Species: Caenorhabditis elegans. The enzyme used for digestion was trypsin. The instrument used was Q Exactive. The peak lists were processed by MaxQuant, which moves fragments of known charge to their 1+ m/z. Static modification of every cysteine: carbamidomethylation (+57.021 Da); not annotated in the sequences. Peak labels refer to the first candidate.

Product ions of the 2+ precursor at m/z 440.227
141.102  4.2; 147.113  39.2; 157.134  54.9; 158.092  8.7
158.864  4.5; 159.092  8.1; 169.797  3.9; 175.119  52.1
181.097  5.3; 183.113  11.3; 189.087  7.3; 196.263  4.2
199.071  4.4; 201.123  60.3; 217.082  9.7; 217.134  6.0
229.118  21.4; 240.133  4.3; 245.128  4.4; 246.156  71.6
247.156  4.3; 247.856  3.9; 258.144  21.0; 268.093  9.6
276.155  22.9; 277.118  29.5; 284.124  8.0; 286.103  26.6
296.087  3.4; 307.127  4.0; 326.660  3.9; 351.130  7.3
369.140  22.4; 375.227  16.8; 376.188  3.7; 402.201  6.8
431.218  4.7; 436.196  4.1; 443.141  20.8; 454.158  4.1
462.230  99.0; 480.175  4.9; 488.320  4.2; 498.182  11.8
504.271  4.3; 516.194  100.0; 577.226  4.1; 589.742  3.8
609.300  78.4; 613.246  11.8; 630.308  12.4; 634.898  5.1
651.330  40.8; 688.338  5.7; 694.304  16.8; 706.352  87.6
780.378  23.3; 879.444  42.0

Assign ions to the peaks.
147.113: y1+ +K, 276.155: y2+ +E, 375.227: y3+ +V, 504.271: y4+ +E, 651.330: y5+ +F, 780.378: y6+ +E, 229.118: b2+ +VE, 376.188: b3+ +F, 258.144: y2-H2O+, 201.123: a2+, 431.218: precursor-H2O++, 879.444: precursor+

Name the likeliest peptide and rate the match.
VEFEVEK - 99%